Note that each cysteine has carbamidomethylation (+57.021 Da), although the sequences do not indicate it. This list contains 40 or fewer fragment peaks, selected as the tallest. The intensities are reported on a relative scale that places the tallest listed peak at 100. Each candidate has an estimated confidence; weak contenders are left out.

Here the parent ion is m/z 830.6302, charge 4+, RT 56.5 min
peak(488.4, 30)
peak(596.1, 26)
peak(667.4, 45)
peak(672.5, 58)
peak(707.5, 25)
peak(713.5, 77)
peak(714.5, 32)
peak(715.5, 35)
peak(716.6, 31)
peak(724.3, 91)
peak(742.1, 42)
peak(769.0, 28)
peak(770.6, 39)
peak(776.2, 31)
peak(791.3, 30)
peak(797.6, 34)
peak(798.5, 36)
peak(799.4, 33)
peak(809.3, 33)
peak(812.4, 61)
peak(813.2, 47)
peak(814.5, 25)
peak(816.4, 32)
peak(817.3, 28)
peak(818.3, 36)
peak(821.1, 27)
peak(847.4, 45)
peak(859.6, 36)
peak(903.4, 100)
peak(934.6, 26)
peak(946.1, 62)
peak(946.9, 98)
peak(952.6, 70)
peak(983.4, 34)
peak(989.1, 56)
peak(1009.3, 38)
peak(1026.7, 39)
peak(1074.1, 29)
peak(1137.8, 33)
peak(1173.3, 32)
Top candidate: ELLQEEEEEEEEEDILSRDPSPEPPSHK
Est. probability: 0.90
Monoisotopic mass: 3318.4899 Da; Intensity explained: 18%; Backbone bonds with an ion: 5 of 27; Species: Mus musculus
Peaks accounted for: 791.3 y7, 488.4 y9(2+), 903.4 y23(3+), 989.1 y25(3+), 1026.7 y26(3+), 1173.3 b19(2+), 596.1 y16-H2O(3+) or b5-NH3

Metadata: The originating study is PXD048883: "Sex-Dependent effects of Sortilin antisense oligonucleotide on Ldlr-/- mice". Species of origin: Mus musculus. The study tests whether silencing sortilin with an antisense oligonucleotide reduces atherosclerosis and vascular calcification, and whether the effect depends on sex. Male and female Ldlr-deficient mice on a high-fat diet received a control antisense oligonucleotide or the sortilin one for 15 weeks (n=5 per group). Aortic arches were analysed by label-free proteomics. Recorded for this sample: material: aortic arch; genotype: Ldlr knockout; medium: high-fat diet; time: 15 weeks of treatment; treatment: control antisense oligonucleotide (ASO-CT). The proteins underwent trypsin digestion. For these measurements the instrument was Orbitrap Fusion Lumos and fragmentation was done by CID. Fragment tolerance: 0.5 m/z.